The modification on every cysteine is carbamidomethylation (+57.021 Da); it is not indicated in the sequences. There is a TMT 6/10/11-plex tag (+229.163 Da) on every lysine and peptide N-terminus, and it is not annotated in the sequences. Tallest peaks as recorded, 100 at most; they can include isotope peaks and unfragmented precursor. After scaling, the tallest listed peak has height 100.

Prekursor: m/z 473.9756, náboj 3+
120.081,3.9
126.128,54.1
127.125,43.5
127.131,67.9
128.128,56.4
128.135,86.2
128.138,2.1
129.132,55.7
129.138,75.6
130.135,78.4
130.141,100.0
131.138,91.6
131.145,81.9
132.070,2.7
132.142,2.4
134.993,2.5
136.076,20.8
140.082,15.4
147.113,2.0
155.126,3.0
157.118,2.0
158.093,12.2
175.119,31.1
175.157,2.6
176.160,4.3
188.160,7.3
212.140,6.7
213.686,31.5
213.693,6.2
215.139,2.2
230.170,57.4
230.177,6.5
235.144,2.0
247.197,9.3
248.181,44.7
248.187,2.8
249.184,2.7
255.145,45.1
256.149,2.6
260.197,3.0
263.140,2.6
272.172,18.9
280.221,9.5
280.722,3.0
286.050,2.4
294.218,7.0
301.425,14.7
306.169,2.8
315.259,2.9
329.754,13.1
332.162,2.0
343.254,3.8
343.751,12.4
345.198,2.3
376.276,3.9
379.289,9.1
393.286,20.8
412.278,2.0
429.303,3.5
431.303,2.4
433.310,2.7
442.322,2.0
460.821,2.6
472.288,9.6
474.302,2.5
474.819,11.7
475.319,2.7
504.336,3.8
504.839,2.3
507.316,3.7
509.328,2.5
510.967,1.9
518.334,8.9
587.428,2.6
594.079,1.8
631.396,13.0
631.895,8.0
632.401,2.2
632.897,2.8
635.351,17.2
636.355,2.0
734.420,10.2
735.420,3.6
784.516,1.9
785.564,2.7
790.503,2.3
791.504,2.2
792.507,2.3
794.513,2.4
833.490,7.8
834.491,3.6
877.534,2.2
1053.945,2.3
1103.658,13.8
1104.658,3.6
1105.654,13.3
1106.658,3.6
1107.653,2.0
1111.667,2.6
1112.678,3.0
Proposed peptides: {"KVVYSLPR": 0.99}
PTMs: only the fixed ones
Error: +2.4 ppm
Intensity explained: 75%
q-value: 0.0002
Protein match: Neurobeachin (Nbea, Q9EPN1)
Location: 2239-2246
Protein's organism: Mus musculus
Observed mass: 1418.905 Da
Order taken from the database: none
Fragment matches: y1 175.119; y2 272.172; y4 472.288; y5 635.351; y6 734.420; y7 833.490; b1 587.428; b1++ 294.218; b2++ 343.751; b3 785.564; b3++ 393.286; b5++ 518.334; y1-NH3 158.093; y2-NH3 255.145; b5-H2O++ 509.328; Y immonium 136.076; whole tag 230.170; reporter 126.128; reporter 127.125; reporter 127.131; reporter 128.128; reporter 128.135; reporter 128.138; reporter 129.132; reporter 129.138; reporter 130.135; reporter 130.141; reporter 131.138; reporter 131.145; reporter M+1 132.142; y2-NH3 M+1 256.149; y5 M+1 636.355; y6 M+1 735.420; y7 M+1 834.491

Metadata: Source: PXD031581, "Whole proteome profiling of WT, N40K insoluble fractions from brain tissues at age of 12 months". Species of origin: Mus musculus. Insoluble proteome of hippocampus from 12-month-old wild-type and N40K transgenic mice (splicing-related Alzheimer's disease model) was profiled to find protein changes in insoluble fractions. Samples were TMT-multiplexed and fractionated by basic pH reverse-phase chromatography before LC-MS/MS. Recorded for this sample: run type: fraction series; material: hippocampus; time: 12 months of age; extract: RIPA-insoluble fraction (8 M urea, 2% SDS); tmt mix: wild type and N40K transgenic; fraction: 36. Digestion: trypsin. Spectra from Q Exactive HF, fragmentation method HCD.